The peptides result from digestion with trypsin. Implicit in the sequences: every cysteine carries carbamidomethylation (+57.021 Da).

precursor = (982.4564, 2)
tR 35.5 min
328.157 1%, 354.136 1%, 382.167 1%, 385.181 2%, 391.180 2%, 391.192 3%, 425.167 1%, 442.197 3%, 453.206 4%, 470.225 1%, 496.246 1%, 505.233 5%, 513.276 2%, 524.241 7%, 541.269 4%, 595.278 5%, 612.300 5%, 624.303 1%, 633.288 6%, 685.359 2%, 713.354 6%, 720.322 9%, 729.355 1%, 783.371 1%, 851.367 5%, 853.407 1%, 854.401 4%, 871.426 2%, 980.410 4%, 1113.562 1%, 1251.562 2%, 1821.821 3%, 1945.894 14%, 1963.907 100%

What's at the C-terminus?
R = arginine.

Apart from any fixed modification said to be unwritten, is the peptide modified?
No, nothing to report.

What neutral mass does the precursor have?
1962.898 Da. Working: subtract the proton mass 1.00728 from the m/z, then multiply by 2.

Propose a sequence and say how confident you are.
AANAGGVATSALEMSQNSER, 0.99

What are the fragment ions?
{"328.157": "b4", "385.181": "b5", "391.192": "y3", "442.197": "b6", "505.233": "y4", "513.276": "a7", "524.241": "b7-NH3", "541.269": "b7", "595.278": "b8-NH3", "612.300": "b8", "633.288": "y5", "685.359": "a9", "713.354": "b9", "720.322": "y6", "783.371": "b10-NH3", "851.367": "y7", "853.407": "b11-H2O", "854.401": "y17^2+", "871.426": "b11", "980.410": "y8", "1113.562": "b13", "1251.562": "y11", "1821.821": "y18", "1963.907": "p"}

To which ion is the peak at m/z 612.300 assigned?
m/z 612.300, ion b8, the first 8 residues (AANAGGVA), charge 1+.